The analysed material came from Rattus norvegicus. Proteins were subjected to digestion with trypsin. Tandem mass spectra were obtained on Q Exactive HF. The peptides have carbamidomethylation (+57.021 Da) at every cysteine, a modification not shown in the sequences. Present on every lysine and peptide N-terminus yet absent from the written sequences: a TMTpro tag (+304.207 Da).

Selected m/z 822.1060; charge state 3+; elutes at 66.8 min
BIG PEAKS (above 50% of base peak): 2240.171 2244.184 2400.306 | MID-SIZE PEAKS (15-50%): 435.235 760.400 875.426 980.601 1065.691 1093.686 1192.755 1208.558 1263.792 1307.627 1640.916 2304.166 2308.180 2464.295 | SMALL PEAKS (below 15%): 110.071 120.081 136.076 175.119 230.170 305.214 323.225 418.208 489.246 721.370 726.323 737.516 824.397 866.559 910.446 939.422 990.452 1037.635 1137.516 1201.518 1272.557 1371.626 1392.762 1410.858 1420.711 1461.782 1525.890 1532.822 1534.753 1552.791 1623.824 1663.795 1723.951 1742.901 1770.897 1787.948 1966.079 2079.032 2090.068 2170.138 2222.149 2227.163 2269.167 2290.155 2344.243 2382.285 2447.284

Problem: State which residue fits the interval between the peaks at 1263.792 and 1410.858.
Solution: With a residue mass of 147.068, phenylalanine (F) matches the gap of 147.066.

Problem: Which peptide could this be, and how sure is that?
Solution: KENIVAFDDM[Oxidation]IEPYR
Posterior probability: 99%

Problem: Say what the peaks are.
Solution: {"y1 +R": 175.119, "y3 +PY": 435.235, "y6 +M[Oxidation]IE": 824.397, "y7 +D": 939.422, "y9 +FD": 1201.518, "y10 +A": 1272.557, "y11 +V": 1371.626, "b1 +K": 737.516, "b2 +E": 866.559, "b3 +N": 980.601, "b4 +I": 1093.686, "b5 +V": 1192.755, "b6 +A": 1263.792, "b7 +F": 1410.858, "b8 +D": 1525.890, "b9 +D": 1640.916, "b10 +M[Oxidation]": 1787.948, "y3-NH3": 418.208, "y6-CH4SO": 760.400, "y7-CH4SO": 875.426, "y8-CH4SO": 990.452, "y9-CH4SO": 1137.516, "y10-CH4SO": 1208.558, "y11-CH4SO": 1307.627, "y12-CH4SO": 1420.711, "y13-CH4SO": 1534.753, "y14-CH4SO": 1663.795, "b10-CH4SO": 1723.951, "b12-CH4SO": 1966.079, "a4": 1065.691, "precursor": 2464.295, "imm F": 120.081, "imm Y": 136.076, "intact tag": 305.214}

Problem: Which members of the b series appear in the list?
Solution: b1, b2, b3, b4, b5, b6, b7, b8, b9 and b10.

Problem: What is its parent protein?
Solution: Solute carrier family 12 member 2 (Slc12a2, E9PTX9), residues 1089 to 1103; number of other genes with the same peptide: 1.

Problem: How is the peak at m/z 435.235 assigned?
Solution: Peak m/z 435.235 -> y3: the last 3 residues (PYR), charge 1+.

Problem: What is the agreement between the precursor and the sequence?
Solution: The computed m/z is 822.1061; the error is therefore -0.1 ppm.